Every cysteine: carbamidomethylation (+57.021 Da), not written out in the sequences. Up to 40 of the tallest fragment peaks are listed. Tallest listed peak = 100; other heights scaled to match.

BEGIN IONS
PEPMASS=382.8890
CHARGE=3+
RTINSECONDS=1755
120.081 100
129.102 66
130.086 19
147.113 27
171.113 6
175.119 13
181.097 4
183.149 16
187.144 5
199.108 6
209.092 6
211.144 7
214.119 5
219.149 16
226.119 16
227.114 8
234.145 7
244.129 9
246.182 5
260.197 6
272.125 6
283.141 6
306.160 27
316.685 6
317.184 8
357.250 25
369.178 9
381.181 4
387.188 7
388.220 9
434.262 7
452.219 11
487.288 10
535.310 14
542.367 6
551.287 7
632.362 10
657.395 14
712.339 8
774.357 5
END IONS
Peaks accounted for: [(120.081, "imm F"), (129.102, "y1-18"), (147.113, "y1"), (357.250, "y3"), (130.086, "y1-17"), (219.149, "a2"), (183.149, "internal-PI-28"), (657.395, "y6"), (244.129, "internal-DK"), (211.144, "internal-PI"), (542.367, "y5"), (260.197, "y2")]
Sequences that fit:
1) FVDKDGKPIK	0.99
Modified residues: none; Molecular formula: C53H87N13O15; Backbone bonds with an ion: 5 of 9; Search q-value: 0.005; Protein match: Nickel transporter (HMPREF0397_1681, D5REP6); Protein positions: 179-188; Order taken from the database: F1-K4, G6-K7

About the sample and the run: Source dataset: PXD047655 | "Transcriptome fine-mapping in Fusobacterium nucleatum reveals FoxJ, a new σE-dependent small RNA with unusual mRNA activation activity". Species sampled: Fusobacterium nucleatum subsp. nucleatum ATCC 23726. Recorded for this sample: strain: ATCC 23726; material: cells; genome: NZ_CP028109.1. The protease used was trypsin. Which instrument and fragmentation? Orbitrap Fusion and HCD.